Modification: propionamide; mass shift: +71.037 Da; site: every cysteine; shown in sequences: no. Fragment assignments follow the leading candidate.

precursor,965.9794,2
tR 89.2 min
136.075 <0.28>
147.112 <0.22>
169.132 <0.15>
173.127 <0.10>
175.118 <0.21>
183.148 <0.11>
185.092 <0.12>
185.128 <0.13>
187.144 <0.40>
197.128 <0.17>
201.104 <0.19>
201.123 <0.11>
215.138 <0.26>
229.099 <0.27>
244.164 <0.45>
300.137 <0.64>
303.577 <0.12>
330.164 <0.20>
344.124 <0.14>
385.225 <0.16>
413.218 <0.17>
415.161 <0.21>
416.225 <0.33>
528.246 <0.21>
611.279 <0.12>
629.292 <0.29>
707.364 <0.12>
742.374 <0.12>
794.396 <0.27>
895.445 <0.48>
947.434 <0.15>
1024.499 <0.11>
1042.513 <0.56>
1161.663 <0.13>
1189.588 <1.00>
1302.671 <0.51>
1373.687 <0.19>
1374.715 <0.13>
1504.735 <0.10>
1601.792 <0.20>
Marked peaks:
y1 +K: 147.112
y2 +P: 244.164
y7: 707.364
y8 +S: 794.396
y9 +T: 895.445
y10 +F: 1042.513
y11 +F: 1189.588
y12 +I: 1302.671
y13 +A: 1373.687
y14 +M: 1504.735
y15 +P: 1601.792
b2 +TL: 215.138
b3 +D: 330.164
b6 +PMA: 629.292
b7 +I: 742.374
y10-18: 1024.499
b2-18: 197.128
b6-18: 611.279
a2: 187.144
internal AI: 185.128
internal PM-28: 201.104
internal PM: 229.099
internal PMA: 300.137
internal DPM: 344.124
internal PMAI: 413.218
internal DPMA: 415.161
Shortlist:
1. TLDPMAIFFTSGTTGFPK, 0.90
Modified residues: none; Precursor error: -5.4 ppm; Share of listed intensity explained: 77%; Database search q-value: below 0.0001; Protein match: Acyl-coenzyme A synthetase ACSM1, mitochondrial (ACSM1, Q9BEA2); Location: 217-234; Order not shown by the fragments: T1-L2, G12-F16

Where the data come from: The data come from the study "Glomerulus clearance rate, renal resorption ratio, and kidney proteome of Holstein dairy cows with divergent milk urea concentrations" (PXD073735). Species: Bos taurus. Sample details: strain: German Holstein; material: kidney cortex and medulla; medium: total mixed ration, 15% crude protein. Protease used: trypsin. Source instrument: Q Exactive HF.